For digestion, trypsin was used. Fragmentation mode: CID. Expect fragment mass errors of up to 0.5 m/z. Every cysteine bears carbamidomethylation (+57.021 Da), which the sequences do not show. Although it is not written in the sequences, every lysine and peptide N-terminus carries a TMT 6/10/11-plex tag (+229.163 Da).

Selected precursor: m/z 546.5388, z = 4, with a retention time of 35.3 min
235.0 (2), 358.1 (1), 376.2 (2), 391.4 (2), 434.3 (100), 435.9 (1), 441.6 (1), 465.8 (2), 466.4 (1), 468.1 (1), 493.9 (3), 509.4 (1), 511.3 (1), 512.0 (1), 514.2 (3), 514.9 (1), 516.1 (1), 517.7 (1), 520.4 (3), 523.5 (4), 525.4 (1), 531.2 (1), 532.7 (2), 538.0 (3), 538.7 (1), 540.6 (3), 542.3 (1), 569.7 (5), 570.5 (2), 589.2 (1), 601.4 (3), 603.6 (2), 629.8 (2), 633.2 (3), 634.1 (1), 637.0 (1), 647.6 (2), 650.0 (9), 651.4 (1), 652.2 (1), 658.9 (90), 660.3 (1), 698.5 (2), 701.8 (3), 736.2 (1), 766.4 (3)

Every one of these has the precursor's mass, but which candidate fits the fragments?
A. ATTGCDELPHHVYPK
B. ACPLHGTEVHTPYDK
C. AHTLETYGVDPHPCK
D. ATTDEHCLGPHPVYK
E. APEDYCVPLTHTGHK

C

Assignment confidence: 99%
Annotation: b5(2+) = 391.4 | y5(2+) = 434.3 | b7(2+) = 523.5 | y8(2+) = 569.7 | b9(2+) = 601.4 | y3 = 633.2 | y3 isotope = 634.1 | b10-H2O(2+) = 650.0 | b10(2+) = 658.9 | y10(2+) = 701.8 | y11(2+) = 766.4